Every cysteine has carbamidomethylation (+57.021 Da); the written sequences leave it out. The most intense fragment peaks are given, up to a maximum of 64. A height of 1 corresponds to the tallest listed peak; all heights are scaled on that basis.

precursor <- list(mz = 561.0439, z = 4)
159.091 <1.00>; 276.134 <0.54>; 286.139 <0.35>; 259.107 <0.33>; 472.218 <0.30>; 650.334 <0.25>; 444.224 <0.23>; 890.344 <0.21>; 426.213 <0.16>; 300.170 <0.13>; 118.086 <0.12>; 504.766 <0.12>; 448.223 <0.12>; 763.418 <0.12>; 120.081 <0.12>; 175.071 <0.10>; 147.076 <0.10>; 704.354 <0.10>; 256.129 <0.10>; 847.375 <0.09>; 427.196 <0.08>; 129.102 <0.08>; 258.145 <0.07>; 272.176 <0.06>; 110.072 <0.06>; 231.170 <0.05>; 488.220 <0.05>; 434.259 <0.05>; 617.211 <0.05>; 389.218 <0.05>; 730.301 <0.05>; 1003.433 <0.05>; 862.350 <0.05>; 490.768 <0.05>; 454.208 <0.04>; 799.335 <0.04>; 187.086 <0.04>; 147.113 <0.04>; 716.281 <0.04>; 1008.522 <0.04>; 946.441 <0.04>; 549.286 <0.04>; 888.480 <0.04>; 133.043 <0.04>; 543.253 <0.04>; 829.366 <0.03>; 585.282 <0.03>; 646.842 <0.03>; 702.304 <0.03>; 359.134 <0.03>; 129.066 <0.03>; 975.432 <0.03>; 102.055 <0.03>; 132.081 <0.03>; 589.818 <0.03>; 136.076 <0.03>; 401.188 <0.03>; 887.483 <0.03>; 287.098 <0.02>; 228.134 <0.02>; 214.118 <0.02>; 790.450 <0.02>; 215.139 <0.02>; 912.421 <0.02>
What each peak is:
H immonium: 110.072
F immonium: 120.081
y1-H2O: 129.102
y1: 147.113
y4: 434.259
b8 2+: 448.223
b9 2+: 504.766
y5: 549.286
b11 2+: 589.818
b12 2+: 646.842
y6: 650.334
b13 2+: 704.354
y7: 763.418
b9: 1008.522
Top candidate: KADAPHFQIIGNDAITDSTVK
Certainty: very strong
Not ruled out: -
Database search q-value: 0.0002
From protein: Scavenger receptor cysteine-rich type 1 protein M130-like (LOC116306028, A0A6P8IWY9)
Location: 1348-1368
Residues whose order the peaks leave open: K1-Q8, I10-G11, S18-V20

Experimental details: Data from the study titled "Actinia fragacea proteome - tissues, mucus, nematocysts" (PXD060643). The material is from Actinia fragacea. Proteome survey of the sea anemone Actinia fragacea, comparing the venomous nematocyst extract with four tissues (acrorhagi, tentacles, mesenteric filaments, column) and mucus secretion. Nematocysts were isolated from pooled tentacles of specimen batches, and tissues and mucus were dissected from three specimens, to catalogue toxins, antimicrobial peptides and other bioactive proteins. Sample conditions: extract: SDT buffer protein extract, trypsin digest. Cleaved with trypsin. What were the spectra measured on? Q Exactive HF.